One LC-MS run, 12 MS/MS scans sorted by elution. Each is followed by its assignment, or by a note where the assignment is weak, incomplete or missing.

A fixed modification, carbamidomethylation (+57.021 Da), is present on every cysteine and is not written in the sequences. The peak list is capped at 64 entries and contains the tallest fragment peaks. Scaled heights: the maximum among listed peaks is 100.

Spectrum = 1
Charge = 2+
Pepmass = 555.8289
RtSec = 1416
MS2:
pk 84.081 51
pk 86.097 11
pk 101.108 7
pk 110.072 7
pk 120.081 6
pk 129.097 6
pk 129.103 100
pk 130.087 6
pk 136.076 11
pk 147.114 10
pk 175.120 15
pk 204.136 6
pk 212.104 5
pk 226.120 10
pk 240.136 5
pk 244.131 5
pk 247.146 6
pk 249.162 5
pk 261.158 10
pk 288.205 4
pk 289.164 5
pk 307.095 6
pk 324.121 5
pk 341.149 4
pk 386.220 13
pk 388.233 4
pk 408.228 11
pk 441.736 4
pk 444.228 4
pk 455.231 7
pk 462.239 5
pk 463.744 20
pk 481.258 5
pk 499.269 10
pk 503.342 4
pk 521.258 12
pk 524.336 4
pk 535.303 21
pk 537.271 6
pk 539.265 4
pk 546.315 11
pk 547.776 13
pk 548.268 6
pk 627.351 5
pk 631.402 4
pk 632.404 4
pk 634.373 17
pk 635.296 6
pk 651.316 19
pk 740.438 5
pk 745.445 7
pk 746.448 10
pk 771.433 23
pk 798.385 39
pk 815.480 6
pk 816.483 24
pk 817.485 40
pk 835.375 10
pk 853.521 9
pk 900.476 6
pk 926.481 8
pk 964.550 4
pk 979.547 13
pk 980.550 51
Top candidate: KEIISHLE[Methyl]K (confidence 35%)
Neutral mass: 1109.643 Da
Explained peaks: 84.08: imm K-NH3, 86.10: imm L/I, 101.11: a1+, 110.07: imm H, 129.10: y1-H2O+, 130.09: y1-NH3+, 147.11: y1+, 240.14: b2-H2O+, 627.35: y5+, 740.44: y6+, 853.52: y7+, 964.55: b8+

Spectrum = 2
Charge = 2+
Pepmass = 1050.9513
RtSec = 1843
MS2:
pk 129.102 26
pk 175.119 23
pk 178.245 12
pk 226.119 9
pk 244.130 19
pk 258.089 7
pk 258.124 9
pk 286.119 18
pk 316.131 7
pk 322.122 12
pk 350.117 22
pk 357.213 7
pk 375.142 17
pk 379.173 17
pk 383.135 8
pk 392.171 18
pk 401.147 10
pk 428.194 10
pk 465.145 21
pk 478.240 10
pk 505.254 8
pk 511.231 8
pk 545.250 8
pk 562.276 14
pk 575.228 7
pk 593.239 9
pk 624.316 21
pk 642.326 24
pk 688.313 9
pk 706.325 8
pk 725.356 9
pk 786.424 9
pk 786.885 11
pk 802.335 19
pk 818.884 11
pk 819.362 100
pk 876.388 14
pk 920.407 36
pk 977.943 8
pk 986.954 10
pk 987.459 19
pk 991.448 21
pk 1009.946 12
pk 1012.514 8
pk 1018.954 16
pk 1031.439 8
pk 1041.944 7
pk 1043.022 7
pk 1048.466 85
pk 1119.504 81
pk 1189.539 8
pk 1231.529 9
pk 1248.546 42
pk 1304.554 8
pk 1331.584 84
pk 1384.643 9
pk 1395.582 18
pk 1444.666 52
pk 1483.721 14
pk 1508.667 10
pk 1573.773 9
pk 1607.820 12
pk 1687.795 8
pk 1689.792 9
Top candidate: MW[Dioxidation]DKLM[Oxidation]EAGATPCGLGCR (confidence 60%); else M[Dioxidation]WDKLM[Oxidation]EAGATPCGLGCR (confidence 30%)
The fragments leave the site open.
Neutral mass: 2099.888 Da
Explained peaks for the leading candidate: 175.12: y1+, 244.13: internal DK, 258.09: internal PC, 322.12: a2+, 350.12: b2+, 357.21: internal DKL, 375.14: y3-NH3+, 392.17: y3+, 428.19: internal PCGL, 465.15: b3+, 505.25: y4+, 545.25: y5-NH3+, 562.28: y5+, 575.23: b4-H2O+, 593.24: b4+, 688.31: b5-H2O+, 706.33: b5+, 786.89: y15-CH4SO++, 802.34: y7-NH3+, 818.88: y15++, 819.36: y7+, 920.41: y8+, 991.45: y9+, 1018.95: parent-CH4SO++, 1031.44: y10-NH3+, 1041.94: parent-H2O++, 1048.47: y10+, 1119.50: y11+, 1231.53: y12-NH3+, 1248.55: y12+, 1331.58: y13-CH4SO+, 1395.58: y13+, 1444.67: y14-CH4SO+, 1508.67: y14+, 1687.80: y16-CH4SO+

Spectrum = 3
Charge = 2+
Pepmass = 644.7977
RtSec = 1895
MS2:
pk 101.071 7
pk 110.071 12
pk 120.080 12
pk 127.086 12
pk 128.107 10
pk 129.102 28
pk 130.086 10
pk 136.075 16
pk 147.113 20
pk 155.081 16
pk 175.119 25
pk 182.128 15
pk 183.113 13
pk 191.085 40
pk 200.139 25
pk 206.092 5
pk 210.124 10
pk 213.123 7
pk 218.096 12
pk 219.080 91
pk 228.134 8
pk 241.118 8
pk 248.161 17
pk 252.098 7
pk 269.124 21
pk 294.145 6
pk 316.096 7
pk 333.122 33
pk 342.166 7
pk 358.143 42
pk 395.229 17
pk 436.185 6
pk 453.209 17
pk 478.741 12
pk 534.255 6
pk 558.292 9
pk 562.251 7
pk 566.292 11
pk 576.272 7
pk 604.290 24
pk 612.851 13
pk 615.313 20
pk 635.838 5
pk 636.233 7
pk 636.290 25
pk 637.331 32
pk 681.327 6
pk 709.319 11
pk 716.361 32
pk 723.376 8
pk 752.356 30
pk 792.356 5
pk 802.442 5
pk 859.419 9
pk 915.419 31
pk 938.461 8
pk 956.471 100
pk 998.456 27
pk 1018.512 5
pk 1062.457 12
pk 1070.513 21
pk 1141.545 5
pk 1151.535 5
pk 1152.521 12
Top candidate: M[Oxidation]ANPE[Methyl]TGYFTK (confidence 90%)
Modifications: oxidation on M1 and methylation on E5
Cleavages seen: 10 of 10
Neutral mass: 1287.581 Da
Residues whose order the peaks leave open: none
Explained peaks: 120.08: imm F, 129.10: y1-H2O+, 130.09: y1-NH3+, 136.08: imm Y, 147.11: y1+, 155.08: b2-CH4SO+, 191.09: a2+, 213.12: internal PE[Methyl]-CO, 219.08: b2+, 241.12: internal PE[Methyl], 248.16: y2+, 269.12: b3-CH4SO+, 316.10: b3-NH3+, 333.12: b3+, 342.17: internal PE[Methyl]T, 395.23: y3+, 478.74: y8++, 558.29: y4+, 562.25: internal PE[Methyl]TGY, 615.31: y5+, 636.29: parent-NH3++, 709.32: internal PE[Methyl]TGYF, 716.36: y6+, 859.42: y7+, 938.46: y8-H2O+, 956.47: y8+, 1070.51: y9+, 1141.55: y10+

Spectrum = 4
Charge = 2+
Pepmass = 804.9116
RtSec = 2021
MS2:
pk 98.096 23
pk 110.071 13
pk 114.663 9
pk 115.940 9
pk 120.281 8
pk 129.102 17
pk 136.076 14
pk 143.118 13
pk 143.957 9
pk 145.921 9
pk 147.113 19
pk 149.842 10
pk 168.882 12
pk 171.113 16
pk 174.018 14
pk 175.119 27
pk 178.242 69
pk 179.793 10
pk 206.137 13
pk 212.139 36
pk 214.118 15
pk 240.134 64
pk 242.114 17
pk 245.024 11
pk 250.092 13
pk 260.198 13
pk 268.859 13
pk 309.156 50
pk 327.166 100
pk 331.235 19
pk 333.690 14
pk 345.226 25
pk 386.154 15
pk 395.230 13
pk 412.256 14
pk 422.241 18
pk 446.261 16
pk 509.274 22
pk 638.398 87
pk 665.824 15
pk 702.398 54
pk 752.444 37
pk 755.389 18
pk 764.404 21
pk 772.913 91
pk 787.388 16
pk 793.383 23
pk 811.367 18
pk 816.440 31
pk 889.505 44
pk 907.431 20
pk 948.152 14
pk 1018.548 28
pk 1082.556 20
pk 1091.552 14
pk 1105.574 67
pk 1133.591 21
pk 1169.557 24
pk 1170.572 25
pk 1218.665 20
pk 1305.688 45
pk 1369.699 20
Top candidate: [Delta:H(2)C(2)]-VNSLSEHNPM[Oxidation]LGLR (confidence 75%)
Neutral mass: 1607.809 Da
Explained peaks: 98.10: a1+, 110.07: imm H, 175.12: y1+, 212.14: a2+, 240.13: b2+, 309.16: b3-H2O+, 327.17: b3+, 345.23: y3+, 422.24: b4-H2O+, 509.27: b5-H2O+, 638.40: y6-CH4SO+, 702.40: y6+, 752.44: y7-CH4SO+, 772.91: parent-CH4SO++, 793.38: b7+, 816.44: y7+, 889.51: y8-CH4SO+, 907.43: b8+, 1018.55: y9-CH4SO+, 1082.56: y9+, 1105.57: y10-CH4SO+, 1218.67: y11-CH4SO+, 1305.69: y12-CH4SO+, 1369.70: y12+

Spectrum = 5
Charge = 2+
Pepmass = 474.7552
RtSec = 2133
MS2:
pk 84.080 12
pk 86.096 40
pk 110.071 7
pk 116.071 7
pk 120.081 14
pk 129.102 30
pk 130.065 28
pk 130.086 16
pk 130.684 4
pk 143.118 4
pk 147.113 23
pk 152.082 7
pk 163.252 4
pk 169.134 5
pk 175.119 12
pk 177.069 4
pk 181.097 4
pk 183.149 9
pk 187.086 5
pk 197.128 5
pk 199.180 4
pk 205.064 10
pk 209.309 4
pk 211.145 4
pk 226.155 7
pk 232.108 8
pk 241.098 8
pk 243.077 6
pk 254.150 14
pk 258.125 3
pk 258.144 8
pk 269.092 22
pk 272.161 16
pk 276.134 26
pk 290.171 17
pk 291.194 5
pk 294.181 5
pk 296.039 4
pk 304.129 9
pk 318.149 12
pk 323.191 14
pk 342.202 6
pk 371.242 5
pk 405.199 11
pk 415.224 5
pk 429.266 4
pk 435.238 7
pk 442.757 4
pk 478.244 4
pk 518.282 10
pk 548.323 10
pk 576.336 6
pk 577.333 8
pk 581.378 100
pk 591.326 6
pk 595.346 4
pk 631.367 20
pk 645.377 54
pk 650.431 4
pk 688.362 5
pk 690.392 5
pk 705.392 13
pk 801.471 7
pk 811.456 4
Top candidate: M[Oxidation]GLLIDE[Methyl]K (confidence 90%)
Modifications: oxidation on M1 and methylation on E7
Cleavages seen: 7 of 7
Neutral mass: 947.496 Da
Residues whose order the peaks leave open: none
Explained peaks: 84.08: imm K-NH3, 86.10: imm L/I, 129.10: y1-H2O+, 130.09: y1-NH3+, 147.11: y1+, 177.07: a2+, 205.06: b2+, 254.15: b3-CH4SO+, 272.16: y2-H2O+, 290.17: y2+, 318.15: b3+, 342.20: internal LID, 405.20: y3+, 442.76: parent-CH4SO++, 518.28: y4+, 595.35: b6-CH4SO+, 631.37: y5+, 801.47: y7+

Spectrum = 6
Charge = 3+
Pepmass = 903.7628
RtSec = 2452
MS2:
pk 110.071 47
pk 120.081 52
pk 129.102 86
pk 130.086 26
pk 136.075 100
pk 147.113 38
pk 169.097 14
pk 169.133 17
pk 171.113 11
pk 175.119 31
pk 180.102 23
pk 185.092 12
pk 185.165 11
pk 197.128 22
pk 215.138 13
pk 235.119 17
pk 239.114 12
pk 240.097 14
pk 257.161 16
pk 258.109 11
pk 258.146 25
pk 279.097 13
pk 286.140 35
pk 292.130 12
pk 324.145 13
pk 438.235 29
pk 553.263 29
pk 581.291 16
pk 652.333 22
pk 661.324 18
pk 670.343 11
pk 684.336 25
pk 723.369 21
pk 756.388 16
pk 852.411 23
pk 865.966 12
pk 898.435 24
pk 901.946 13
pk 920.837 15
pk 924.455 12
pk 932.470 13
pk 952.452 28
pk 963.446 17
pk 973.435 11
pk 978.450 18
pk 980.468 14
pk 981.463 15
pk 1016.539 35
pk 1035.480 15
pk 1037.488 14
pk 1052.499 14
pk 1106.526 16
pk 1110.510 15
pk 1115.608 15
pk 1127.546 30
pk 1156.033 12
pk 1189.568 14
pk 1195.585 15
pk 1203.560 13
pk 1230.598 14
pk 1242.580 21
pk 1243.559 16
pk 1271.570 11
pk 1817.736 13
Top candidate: ADVLTHWETGKEVDFQEAVDYQK with an M+1 precursor (confidence 55%); else ADVLTHWETGKEVDFQ[Deamidated]EAVDYQK (confidence 10%)
The extra dalton could be deamidation or an isotope peak.
Neutral mass: 2708.267 Da (M+1 peak)
Explained peaks for the leading candidate: 110.07: imm H, 120.08: imm F, 129.10: y1-H2O+, 130.09: y1-NH3+, 136.08: imm Y, 147.11: y1+, 171.11: internal AV, 197.13: internal LT-H2O, 215.14: internal LT, 239.11: internal TH, 240.10: internal QE-H2O, 257.16: y2-H2O+, 258.11: internal QE, 258.15: a3+, 279.10: internal DY, 286.14: b3+, 292.13: internal YQ, 324.15: internal HW, 438.24: y3+, 553.26: y4+, 652.33: y5+, 684.34: b12++, 723.37: y6+, 852.41: y7+, 924.46: a8+, 952.45: b8+, 963.45: y8-NH3+, 980.47: y8+, 981.46: y8+ M+1, 1035.48: b9-H2O+, 1110.51: b10+, 1127.55: y9+, 1203.56: y20-NH3++, 1242.58: y10+

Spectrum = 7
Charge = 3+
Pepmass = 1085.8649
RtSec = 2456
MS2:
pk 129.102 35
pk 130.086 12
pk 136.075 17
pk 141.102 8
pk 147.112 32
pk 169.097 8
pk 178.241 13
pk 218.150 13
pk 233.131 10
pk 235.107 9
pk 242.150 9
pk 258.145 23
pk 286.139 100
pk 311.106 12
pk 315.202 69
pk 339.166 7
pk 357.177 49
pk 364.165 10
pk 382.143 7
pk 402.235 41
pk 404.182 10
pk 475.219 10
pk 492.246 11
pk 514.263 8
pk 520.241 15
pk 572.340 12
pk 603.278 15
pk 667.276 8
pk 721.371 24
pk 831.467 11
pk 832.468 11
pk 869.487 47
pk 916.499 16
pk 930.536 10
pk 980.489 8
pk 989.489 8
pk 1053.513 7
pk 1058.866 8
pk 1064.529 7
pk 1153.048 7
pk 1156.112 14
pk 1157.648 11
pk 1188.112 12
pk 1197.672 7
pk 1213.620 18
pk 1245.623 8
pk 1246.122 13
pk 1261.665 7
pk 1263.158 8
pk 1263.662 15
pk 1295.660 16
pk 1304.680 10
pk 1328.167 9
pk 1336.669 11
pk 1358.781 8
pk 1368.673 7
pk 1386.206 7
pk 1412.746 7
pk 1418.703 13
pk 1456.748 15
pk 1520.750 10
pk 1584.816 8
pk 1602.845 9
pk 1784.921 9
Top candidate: DGLAYM[Oxidation]VDGNKVQSLQGSDM[Dioxidation]ARWLGLSPAK (confidence 20%); else DGLAYM[Oxidation]VDGNKVQSLQGSDMARW[Dioxidation]LGLSPAK (confidence 20%)
The fragments leave the site open.
Neutral mass: 3254.573 Da
Explained peaks for the leading candidate: 129.10: y1-H2O+, 130.09: y1-NH3+, 136.08: imm Y, 141.10: internal PA-CO, 147.11: y1+, 169.10: internal PA, 218.15: y2+, 235.11: internal AY, 242.15: internal LQ, 258.15: a3+, 286.14: b3+, 311.11: internal YM[Oxidation], 315.20: y3+, 339.17: b4-H2O+, 357.18: b4+, 382.14: internal AYM[Oxidation], 402.24: y4+, 492.25: a5+, 520.24: b5+, 572.34: y6+, 603.28: b6-CH4SO+, 667.28: b6+, 980.49: y18-NH3++, 1064.53: parent-CH4SO+++, 1188.11: y22++, 1245.62: y23++, 1246.12: y23++ M+1, 1261.67: y11+, 1336.67: y25-CH4SO++, 1368.67: y25++, 1520.75: y14+

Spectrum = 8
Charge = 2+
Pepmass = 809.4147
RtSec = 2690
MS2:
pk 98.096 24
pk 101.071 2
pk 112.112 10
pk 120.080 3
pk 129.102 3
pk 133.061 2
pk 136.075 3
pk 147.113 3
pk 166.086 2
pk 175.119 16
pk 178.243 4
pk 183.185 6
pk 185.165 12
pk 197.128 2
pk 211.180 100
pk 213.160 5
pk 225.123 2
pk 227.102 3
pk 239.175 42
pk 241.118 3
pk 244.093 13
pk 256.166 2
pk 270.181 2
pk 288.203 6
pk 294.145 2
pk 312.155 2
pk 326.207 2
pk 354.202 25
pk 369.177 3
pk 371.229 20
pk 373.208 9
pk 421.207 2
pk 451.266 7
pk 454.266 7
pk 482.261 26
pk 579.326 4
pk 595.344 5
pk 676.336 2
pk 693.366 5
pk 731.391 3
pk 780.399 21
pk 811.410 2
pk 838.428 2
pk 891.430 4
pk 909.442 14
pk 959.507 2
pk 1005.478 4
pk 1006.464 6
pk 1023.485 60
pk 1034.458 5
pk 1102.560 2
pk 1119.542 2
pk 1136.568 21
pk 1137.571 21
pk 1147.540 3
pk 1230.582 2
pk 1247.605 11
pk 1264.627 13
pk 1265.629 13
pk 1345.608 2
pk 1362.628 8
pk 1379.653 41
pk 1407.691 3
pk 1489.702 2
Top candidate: [Delta:H(2)C(2)]-LVDQINESNQYIR (confidence 80%)
Neutral mass: 1616.815 Da
Explained peaks: 101.07: imm Q, 112.11: a1+, 136.08: imm Y, 175.12: y1+, 211.18: a2+, 239.18: b2+, 244.09: internal DQ, 288.20: y2+, 326.21: a3+, 354.20: b3+, 451.27: y3+, 454.27: a4+, 482.26: b4+, 579.33: y4+, 595.34: b5+, 676.34: y5-NH3+, 693.37: y5+, 780.40: y6+, 838.43: b7+, 891.43: y7-H2O+, 909.44: y7+, 1005.48: y8-H2O+, 1006.46: y8-NH3+, 1023.49: y8+, 1119.54: y9-NH3+, 1136.57: y9+, 1137.57: y9+ M+1, 1247.61: y10-NH3+, 1264.63: y10+, 1265.63: y10+ M+1, 1362.63: y11-NH3+, 1379.65: y11+

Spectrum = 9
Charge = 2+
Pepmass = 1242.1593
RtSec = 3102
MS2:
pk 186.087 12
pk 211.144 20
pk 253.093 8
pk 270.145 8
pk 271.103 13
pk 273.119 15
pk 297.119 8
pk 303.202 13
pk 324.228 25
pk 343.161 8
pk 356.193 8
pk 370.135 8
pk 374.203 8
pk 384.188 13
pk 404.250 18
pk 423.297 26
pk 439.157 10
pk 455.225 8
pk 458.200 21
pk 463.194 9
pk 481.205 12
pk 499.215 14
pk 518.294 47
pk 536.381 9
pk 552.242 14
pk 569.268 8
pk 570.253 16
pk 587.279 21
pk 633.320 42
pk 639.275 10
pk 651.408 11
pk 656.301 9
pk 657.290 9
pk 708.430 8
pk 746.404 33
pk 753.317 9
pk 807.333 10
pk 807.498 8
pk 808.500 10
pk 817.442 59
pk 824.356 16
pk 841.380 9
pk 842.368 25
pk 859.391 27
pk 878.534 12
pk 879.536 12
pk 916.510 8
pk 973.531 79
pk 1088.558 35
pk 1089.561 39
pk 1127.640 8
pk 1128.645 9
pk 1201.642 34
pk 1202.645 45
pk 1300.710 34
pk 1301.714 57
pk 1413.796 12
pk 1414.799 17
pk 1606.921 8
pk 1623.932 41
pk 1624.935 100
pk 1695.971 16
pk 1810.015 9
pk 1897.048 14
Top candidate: GGSSLNASNAPLIVIDGVALDNTGVK with an M+1 precursor (confidence 85%)
Modifications: none
Cleavages seen: 14 of 25
Neutral mass: 2482.304 Da (M+1 peak)
Residues whose order the peaks leave open: G1-A7, S8-A10, P11-L12, G24-K26
Explained peaks: 186.09: internal NA, 211.14: internal PL, 271.10: b4-H2O+, 273.12: internal NAS, 303.20: y3+, 324.23: internal PLI, 343.16: internal LDN, 384.19: b5-H2O+, 404.25: y4+, 423.30: internal PLIV, 499.22: b6-NH3+, 518.29: y5+, 536.38: internal PLIVI, 569.27: b7-H2O+, 570.25: b7-NH3+, 587.28: b7+, 633.32: y6+, 651.41: internal PLIVID, 656.30: b8-H2O+, 657.29: b8-NH3+, 746.40: y7+, 817.44: y8+, 841.38: b10-H2O+, 842.37: b10-NH3+, 859.39: b10+, 916.51: y9+, 973.53: y10+, 1088.56: y11+, 1089.56: y11+ M+1, 1201.64: y12+, 1202.65: y12+ M+1, 1300.71: y13+, 1301.71: y13+ M+1, 1413.80: y14+, 1414.80: y14+ M+1, 1623.93: y16+, 1624.94: y16+ M+1

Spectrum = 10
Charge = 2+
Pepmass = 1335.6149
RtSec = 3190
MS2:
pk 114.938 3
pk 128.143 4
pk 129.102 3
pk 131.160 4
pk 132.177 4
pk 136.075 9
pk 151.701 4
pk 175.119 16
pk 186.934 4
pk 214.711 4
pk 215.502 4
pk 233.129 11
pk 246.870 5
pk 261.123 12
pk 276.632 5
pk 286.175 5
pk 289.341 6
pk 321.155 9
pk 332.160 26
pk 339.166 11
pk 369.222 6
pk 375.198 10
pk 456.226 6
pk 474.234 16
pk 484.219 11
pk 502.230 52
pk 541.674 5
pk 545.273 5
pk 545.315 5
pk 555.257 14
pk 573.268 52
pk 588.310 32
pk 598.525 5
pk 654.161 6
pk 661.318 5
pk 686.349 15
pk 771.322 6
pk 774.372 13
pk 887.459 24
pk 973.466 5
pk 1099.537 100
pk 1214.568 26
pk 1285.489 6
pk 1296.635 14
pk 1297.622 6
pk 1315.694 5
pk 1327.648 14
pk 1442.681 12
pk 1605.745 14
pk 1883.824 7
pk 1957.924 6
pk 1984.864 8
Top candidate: [Delta:H(2)C(2)]-AGSPYAITDYYDIDPDIADNVAER (confidence 90%)
Modifications: an acetaldehyde adduct on the N-terminus
Cleavages seen: 15 of 23
Neutral mass: 2669.215 Da
Residues whose order the peaks leave open: A1-P4, D9-Y10, P15-D16, A18-D19, N20-V21, A22-E23
Explained peaks: 136.08: imm Y, 175.12: y1+, 233.13: internal PY-CO, 261.12: internal PY, 286.18: internal AIT, 321.16: b4-H2O+, 332.16: internal PYA, 339.17: b4+, 375.20: y3+, 474.23: a5+, 484.22: b5-H2O+, 502.23: b5+, 545.27: a6+, 555.26: b6-H2O+, 573.27: b6+, 588.31: y5+, 661.32: internal PYAITD, 686.35: b7+, 774.37: y7+, 887.46: y8+, 1099.54: y10+, 1214.57: y11+, 1327.65: y12+, 1442.68: y13+, 1605.75: y14+, 1883.82: y16+, 1984.86: y17+

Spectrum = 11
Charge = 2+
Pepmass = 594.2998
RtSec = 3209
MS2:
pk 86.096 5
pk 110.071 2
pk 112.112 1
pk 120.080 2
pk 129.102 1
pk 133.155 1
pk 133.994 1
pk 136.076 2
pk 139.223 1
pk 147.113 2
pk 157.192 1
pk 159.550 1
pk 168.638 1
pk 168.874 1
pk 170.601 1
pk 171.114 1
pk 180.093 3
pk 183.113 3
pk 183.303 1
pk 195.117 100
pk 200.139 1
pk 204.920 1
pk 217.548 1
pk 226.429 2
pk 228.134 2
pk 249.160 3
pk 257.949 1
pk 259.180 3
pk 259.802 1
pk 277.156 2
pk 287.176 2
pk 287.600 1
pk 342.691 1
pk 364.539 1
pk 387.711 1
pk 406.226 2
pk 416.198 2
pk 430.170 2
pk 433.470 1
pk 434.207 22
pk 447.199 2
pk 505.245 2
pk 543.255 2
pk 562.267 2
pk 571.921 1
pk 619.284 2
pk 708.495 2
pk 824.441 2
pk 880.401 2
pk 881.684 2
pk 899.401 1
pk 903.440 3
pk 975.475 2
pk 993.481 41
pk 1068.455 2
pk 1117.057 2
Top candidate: no peptide assigned
Neutral mass: 1186.585 Da

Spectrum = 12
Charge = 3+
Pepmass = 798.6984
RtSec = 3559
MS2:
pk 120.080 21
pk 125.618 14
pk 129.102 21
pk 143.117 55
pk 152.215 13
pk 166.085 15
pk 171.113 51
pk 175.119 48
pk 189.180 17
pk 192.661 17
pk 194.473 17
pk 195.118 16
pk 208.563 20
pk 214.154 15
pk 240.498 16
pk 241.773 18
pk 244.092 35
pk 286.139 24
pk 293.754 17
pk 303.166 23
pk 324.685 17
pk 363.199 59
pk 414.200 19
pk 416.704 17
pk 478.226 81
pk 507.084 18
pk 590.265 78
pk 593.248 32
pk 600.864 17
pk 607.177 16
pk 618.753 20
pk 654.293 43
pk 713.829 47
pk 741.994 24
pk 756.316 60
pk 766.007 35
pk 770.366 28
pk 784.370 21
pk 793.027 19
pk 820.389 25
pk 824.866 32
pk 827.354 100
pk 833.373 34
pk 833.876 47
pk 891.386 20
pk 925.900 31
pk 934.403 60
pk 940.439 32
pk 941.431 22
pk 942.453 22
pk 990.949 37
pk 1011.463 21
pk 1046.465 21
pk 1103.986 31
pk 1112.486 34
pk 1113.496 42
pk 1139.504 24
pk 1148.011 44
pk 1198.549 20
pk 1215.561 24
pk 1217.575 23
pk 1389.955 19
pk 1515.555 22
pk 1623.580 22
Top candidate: VADQISDALLDQFLAYDDTSR with a potassium ion in place of a proton (+37.956 Da); the site is not settled (confidence 90%)
Neutral mass: 2393.073 Da
Explained peaks: 120.08: imm F, 143.12: a2+, 171.11: b2+, 175.12: y1+, 244.09: internal DQ, 286.14: b3+, 363.20: y3+, 414.20: b4+, 478.23: y4+, 593.25: y5+, 741.99: y19+++, 756.32: y6+, 793.03: parent-NH3+++, 824.87: y14-NH3++, 827.35: y7+, 833.37: y14++, 833.88: y14++ M+1, 925.90: y16-NH3++, 934.40: y16++, 940.44: y8+, 990.95: y17++, 1046.47: y18-NH3++, 1103.99: y19-NH3++, 1112.49: y19++, 1139.50: y20-NH3++, 1148.01: y20++, 1215.56: y10+

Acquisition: Organism of origin: Prevotella intermedia ATCC 25611 = DSM 20706. The study characterises C-terminal glycosylation and signal cleavage of type IX secretion system cargo proteins in Prevotella intermedia, which carry short or long C-terminal signal domains. Membrane and outer membrane vesicle fractions were partially deglycosylated, separated by SDS-PAGE into gel segments and analysed by LC-MS/MS; culture fluid proteins below 10 kDa were analysed to locate cleavage sites. Proteolysis: trypsin. Instrument = Orbitrap Fusion Lumos.